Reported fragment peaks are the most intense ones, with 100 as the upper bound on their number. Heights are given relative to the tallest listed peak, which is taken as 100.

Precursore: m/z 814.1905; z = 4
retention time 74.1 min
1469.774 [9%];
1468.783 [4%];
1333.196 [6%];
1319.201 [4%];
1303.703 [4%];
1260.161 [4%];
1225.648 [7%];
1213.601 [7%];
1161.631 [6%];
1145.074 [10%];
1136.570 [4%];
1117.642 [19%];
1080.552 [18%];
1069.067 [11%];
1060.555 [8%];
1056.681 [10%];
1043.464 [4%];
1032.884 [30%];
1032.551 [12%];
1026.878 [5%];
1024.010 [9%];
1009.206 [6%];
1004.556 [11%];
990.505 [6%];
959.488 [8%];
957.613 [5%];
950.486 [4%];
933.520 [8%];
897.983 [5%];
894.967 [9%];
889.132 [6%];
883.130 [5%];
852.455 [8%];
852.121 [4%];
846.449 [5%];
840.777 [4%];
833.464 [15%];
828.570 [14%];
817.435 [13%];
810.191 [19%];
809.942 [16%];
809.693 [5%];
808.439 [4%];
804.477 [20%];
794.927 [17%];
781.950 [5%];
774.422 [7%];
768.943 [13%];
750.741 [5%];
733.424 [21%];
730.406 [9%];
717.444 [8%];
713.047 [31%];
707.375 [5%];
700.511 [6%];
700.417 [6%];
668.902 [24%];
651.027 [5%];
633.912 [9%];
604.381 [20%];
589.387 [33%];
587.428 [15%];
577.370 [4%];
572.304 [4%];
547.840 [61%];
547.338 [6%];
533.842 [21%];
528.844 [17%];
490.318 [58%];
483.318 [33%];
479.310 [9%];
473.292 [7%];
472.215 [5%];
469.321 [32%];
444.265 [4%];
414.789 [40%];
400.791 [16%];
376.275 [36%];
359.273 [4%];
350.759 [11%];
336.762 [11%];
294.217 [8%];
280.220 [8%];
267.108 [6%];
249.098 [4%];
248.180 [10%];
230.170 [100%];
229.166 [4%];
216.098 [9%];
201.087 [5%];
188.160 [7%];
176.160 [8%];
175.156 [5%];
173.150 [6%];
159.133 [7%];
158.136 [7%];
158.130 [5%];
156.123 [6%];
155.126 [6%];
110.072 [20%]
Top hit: (+229.16)-K(+229.16)LQHELEEAEERADIAESQVNK(+229.16) (50%); else (+229.16)-K(+229.16)IQHELEEAEERADIAESQVNK(+229.16) (50%)
Annotation, assuming the first: 376.275 is y1, 490.318 is y2, 589.387 is y3, 717.444 is y4, 804.477 is y5, 933.520 is y6, 1004.556 is y7, 1117.642 is y8, 1303.703 is y10, 730.406 is y11(2+), 794.927 is y12(2+), 894.967 is y14(2+), 959.488 is y15(2+), 1024.010 is y16(2+), 1080.552 is y17(2+), 1145.074 is y18(2+), 1213.601 is y19(2+), 587.428 is b1, 294.217 is b1(2+), 700.511 is b2, 350.759 is b2(2+), 828.570 is b3, 414.789 is b3(2+), 483.318 is b4(2+), 547.840 is b5(2+), 604.381 is b6(2+), 668.902 is b7(2+), 733.424 is b8(2+), 768.943 is b9(2+), 833.464 is b10(2+), 897.983 is b11(2+), 651.027 is b12(3+), 1069.067 is b14(2+), 713.047 is b14(3+), 750.741 is b15(3+), 774.422 is b16(3+), 1225.648 is b17(2+), 817.435 is b17(3+), 846.449 is b18(3+), 1333.196 is b19(2+), 889.132 is b19(3+), 473.292 is y2-NH3, 700.417 is y4-NH3, 950.486 is y15-H2O(2+), 1136.570 is y18-NH3(2+), 1060.555 is b14-NH3(2+), 1260.161 is b18-H2O(2+), 809.693 is p-H2O(4+), 809.942 is p-NH3(4+), 201.087 is EA internal, 216.098 is SQ internal, 249.098 is HE-H2O internal, 267.108 is HE internal, 472.215 is ERAD internal, 110.072 is imm(H), 230.170 is whole tag, 810.191 is p-NH3(4+) iso1

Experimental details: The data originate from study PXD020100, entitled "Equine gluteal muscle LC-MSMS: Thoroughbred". The sample was taken from Equus caballus. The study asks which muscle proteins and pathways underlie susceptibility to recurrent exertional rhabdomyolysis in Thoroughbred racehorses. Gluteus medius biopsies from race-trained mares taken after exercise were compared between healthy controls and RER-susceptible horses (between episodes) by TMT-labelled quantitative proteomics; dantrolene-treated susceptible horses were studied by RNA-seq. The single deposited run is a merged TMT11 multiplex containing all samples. The peptides come from proteins digested with trypsin. Acquired on Q Exactive HF.